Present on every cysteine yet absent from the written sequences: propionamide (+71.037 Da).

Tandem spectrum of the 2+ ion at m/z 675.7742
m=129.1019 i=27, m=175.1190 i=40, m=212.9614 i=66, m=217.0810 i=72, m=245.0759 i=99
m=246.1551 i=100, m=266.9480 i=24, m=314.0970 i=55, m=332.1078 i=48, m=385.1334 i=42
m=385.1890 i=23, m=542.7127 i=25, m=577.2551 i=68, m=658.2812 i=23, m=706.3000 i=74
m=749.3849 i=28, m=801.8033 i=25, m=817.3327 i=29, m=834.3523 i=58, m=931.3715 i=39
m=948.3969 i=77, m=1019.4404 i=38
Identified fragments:
y1 175.1190
a2 217.0810
b2 245.0759
y2 246.1551
b3-H2O 314.0970
b3 332.1078
b4-H2O 385.1334
y5 577.2551
y6 706.3000
y7-NH3 817.3327
y7 834.3523
y8-NH3 931.3715
y8 948.3969
y9 1019.4404
ID: DESANQEESDAR
Conf.: 99%
Modified residues: none
Chemical formula: C50H79N17O27
Theoretical neutral mass: 1349.5331 Da
Mass error: +0.5 ppm
Matched intensity: 78%
Backbone bonds with an ion: 8 of 11
Neutral mass: 1349.534 Da
Residues whose order the peaks leave open: D1-E2, E8-D10

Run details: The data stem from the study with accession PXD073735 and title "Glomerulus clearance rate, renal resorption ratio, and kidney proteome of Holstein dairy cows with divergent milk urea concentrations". In terms of species, the sample is from Bos taurus. Protease: trypsin. Instrument for these spectra: Q Exactive HF.